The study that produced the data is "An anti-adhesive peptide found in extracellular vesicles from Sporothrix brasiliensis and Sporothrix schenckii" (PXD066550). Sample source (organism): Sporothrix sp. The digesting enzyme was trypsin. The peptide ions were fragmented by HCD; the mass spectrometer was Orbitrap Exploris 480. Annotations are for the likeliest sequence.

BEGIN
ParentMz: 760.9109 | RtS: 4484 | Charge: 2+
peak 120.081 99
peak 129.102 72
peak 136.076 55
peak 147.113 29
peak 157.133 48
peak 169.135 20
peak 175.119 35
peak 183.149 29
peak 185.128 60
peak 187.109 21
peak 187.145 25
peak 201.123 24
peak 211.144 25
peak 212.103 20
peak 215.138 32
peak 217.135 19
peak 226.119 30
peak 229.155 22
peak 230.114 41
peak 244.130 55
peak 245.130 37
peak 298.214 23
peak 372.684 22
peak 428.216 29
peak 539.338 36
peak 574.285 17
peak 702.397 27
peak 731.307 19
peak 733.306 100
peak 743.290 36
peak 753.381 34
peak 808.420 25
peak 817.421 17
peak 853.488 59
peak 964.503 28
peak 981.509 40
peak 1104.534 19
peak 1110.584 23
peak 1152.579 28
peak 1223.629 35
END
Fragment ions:
- y1, 147.113
- y7, 808.420
- y9, 964.503
- y11, 1152.579
- y12, 1223.629
- b2, 185.128
- b3, 298.214
- y1-18, 129.102
- y2-17, 201.123
- a2, 157.133
- internal QEGI, 428.216
- imm(Y), 136.076
First choice: ALLAGMGVYQEGIAK
Reliability: probable, 90%
PTMs: none
Formula: C68H113N17O20S
Calculated monoisotopic mass: 1519.8069 Da
Mass error: +0.3 ppm
Explained intensity: 32%
Cleavages seen: 6 of 14
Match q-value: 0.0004
Neutral mass: 1519.807 Da
Order not fixed by the main ion series: A1-L2, G5-M6, G7-V8, Y9-A14